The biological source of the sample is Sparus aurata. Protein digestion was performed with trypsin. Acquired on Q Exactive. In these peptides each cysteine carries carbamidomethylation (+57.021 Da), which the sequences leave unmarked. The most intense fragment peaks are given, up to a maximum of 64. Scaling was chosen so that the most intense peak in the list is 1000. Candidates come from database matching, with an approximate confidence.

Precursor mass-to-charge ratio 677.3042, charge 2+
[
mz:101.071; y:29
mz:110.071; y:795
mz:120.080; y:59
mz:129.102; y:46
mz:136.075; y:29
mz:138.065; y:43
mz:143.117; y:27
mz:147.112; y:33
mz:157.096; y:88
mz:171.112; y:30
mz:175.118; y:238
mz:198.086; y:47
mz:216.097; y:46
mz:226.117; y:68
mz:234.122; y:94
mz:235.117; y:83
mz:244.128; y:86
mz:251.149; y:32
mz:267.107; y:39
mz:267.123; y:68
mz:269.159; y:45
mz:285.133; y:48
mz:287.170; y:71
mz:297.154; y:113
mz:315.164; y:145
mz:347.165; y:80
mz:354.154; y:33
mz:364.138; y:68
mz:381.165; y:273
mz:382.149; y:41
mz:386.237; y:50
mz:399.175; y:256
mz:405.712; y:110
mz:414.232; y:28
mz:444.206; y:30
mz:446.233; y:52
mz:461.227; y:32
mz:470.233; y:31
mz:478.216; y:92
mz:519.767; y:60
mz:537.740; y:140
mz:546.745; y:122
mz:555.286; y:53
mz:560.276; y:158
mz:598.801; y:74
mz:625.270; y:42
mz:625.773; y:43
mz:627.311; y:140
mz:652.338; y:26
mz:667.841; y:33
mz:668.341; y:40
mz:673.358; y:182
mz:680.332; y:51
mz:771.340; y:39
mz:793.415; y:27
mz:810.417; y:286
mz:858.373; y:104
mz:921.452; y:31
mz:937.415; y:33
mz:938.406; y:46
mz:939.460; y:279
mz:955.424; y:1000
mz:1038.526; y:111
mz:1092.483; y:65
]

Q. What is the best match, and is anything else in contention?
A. NFHPSTNMSYR
Probability: 99%

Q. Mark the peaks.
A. 175.118: y1 | 771.340: y6 | 858.373: y7 | 955.424: y8 | 478.216: y8^2+ | 1092.483: y9 | 546.745: y9^2+ | 399.175: b3 | 937.415: y8-H2O | 938.406: y8-NH3 | 537.740: y9-H2O^2+ | 381.165: b3-H2O | 382.149: b3-NH3 | 234.122: a2 | 198.086: TN-H2O internal | 216.097: TN internal | 235.117: HP internal | 285.133: FH internal | 110.071: H immonium | 120.080: F immonium | 136.075: Y immonium
Likely also present: VGSAVEHLNVGDR, 2+, precursor 676.85. Ions: 157.096: b2 | 244.128: b3 | 315.164: b4 | 347.165: y3 | 414.232: b5 | 446.233: y4 | 560.276: y5 | 673.358: y6 | 680.332: b7 | 793.415: b8 | 810.417: y7 | 939.460: y8 | 1038.526: y9